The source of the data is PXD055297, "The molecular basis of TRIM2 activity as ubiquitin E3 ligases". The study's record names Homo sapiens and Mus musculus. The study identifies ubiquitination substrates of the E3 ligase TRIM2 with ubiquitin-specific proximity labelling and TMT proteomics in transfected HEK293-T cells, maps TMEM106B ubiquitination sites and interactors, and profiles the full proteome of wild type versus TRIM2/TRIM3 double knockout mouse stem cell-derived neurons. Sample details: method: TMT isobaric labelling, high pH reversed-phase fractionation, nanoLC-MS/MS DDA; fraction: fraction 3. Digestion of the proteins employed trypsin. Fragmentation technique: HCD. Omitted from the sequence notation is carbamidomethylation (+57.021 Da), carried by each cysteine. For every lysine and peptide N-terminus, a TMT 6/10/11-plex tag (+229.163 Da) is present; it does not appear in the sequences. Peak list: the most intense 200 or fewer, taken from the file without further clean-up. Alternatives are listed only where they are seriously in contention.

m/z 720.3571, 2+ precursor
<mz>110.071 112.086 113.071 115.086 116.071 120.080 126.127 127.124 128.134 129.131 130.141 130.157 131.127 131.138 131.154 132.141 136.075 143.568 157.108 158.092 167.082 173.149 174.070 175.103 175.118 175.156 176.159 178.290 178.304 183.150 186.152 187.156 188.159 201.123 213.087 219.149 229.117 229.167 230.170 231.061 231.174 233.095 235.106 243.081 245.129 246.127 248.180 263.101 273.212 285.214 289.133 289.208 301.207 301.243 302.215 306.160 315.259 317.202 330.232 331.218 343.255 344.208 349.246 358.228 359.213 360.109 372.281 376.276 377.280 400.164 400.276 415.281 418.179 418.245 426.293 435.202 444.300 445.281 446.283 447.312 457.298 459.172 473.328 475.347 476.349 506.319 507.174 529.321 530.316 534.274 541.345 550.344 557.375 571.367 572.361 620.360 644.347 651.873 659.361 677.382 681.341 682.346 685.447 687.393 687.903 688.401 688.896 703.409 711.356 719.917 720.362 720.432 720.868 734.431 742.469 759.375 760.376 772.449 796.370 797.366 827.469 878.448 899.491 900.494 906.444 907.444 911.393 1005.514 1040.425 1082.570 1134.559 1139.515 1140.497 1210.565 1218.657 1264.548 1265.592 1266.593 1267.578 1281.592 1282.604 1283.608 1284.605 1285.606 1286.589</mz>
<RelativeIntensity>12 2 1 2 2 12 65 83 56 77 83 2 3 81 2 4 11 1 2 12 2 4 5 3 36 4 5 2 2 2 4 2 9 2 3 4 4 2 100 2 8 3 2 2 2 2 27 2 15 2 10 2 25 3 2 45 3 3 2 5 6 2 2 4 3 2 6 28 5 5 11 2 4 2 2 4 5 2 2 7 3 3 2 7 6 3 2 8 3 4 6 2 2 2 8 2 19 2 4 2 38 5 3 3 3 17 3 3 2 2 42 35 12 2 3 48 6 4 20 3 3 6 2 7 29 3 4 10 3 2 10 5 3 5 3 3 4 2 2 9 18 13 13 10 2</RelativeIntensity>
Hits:
1) AVEDDFVEMR	99%
Modifications: only the fixed ones
Mass error: +2.2 ppm
Matched intensity: 70%
Measured neutral mass: 1438.700 Da
Annotated peaks: cleaved tag 230.170 | reporter 130.141 | reporter 127.124 | reporter 131.138 | reporter 129.131 | reporter 126.127 | reporter 128.134 | b5 759.375 | y2 306.160 | p++ 720.362 | y5 681.341 | y1 175.118 | b6 906.444 | b1 301.207 | y6 796.370 | b4 644.347 | a1 273.212 | y1-NH3 158.092 | p++ iso1 720.868 | Imm-F 120.080 | b2 400.276 | b8 1134.559 | y2-NH3 289.133 | b7 1005.514 | b3 529.321 | cleaved tag iso1 231.174 | a2 372.281 | a6 878.448 | b5 iso1 760.376 | y5 iso1 682.346 | y9 1139.515 | b9 1265.592 | int(VE) 229.117 | y4 534.274 | reporter iso1 132.141 | y3-NH3 418.179 | y7 911.393 | y3 435.202 | b6 iso1 907.444 | int(VEDD) 459.172 | y8 1040.425 | y6 iso1 797.366 | p-H2O++ 711.356 | int(EDDF) 507.174 | Imm-R-NH3 112.086 | int(VE-CO) 201.123 | b9 iso1 1266.593 | int(DF) 263.101 | int(DD) 231.061 | int(DF-CO) 235.106 | y1-H2O 157.108